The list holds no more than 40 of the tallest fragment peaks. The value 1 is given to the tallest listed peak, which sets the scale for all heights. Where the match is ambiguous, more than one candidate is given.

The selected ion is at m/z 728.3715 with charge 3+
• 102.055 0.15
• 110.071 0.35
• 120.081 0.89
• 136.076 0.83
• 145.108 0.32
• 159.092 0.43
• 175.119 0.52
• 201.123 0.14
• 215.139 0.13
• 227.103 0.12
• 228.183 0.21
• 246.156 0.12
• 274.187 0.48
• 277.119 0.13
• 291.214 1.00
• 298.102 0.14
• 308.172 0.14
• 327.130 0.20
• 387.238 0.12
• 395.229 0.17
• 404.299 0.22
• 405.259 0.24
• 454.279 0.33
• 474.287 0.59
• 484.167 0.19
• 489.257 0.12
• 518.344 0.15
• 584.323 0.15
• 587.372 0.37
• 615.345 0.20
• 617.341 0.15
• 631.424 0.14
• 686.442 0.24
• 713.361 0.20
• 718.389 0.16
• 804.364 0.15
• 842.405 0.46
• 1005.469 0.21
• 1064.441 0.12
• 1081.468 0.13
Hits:
- [+144.1021]-VMVIVTESVNYWDNDVR: 90%
Share of listed intensity explained: 39%; Bonds covered: 7 of 16; Protein match: Patched domain-containing protein 3 (Ptchd3, Q0EEE2); Measured neutral mass: 2182.093 Da; Residues whose order the peaks leave open: V1-V3, T6-V9, N10-Y11, W12-D15
Ions assigned:
• 102.055 0.15 "imm E"
• 110.071 0.35 "unknown"
• 120.081 0.89 "unknown"
• 136.076 0.83 "imm Y"
• 145.108 0.32 "cleaved tag"
• 159.092 0.43 "imm W"
• 175.119 0.52 "y(1)"
• 201.123 0.14 "unknown"
• 215.139 0.13 "unknown"
• 227.103 0.12 "unknown"
• 228.183 0.21 "unknown"
• 246.156 0.12 "unknown"
• 274.187 0.48 "y(2)"
• 277.119 0.13 "unknown"
• 291.214 1.00 "unknown"
• 298.102 0.14 "unknown"
• 308.172 0.14 "unknown"
• 327.130 0.20 "unknown"
• 387.238 0.12 "unknown"
• 395.229 0.17 "unknown"
• 404.299 0.22 "unknown"
• 405.259 0.24 "unknown"
• 454.279 0.33 "unknown"
• 474.287 0.59 "b(3)"
• 484.167 0.19 "unknown"
• 489.257 0.12 "unknown"
• 518.344 0.15 "unknown"
• 584.323 0.15 "unknown"
• 587.372 0.37 "b(4)"
• 615.345 0.20 "unknown"
• 617.341 0.15 "unknown"
• 631.424 0.14 "unknown"
• 686.442 0.24 "b(5)"
• 713.361 0.20 "unknown"
• 718.389 0.16 "unknown"
• 804.364 0.15 "y(6)"
• 842.405 0.46 "unknown"
• 1005.469 0.21 "unknown"
• 1064.441 0.12 "y(8)-17"
• 1081.468 0.13 "y(8)"
Apparently also in the isolation window: [+144.1021]-YLYEEYLQAFTYYK[+144.1021] (3+), giving y(1) 291.214, y(2) 454.279, b(3) 584.323, y(3) 617.341, b(4) 713.361, y(4) 718.389, b(5) 842.405, b(6) 1005.469

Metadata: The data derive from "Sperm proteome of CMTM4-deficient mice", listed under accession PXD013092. Taxon: Mus musculus. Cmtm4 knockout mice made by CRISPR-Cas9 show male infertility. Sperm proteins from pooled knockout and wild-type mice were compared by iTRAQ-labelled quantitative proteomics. Conditions of this sample: material: sperm; itraq mix: Cmtm4 knockout and wild type. The digest was prepared with trypsin. Spectra were acquired on Q Exactive.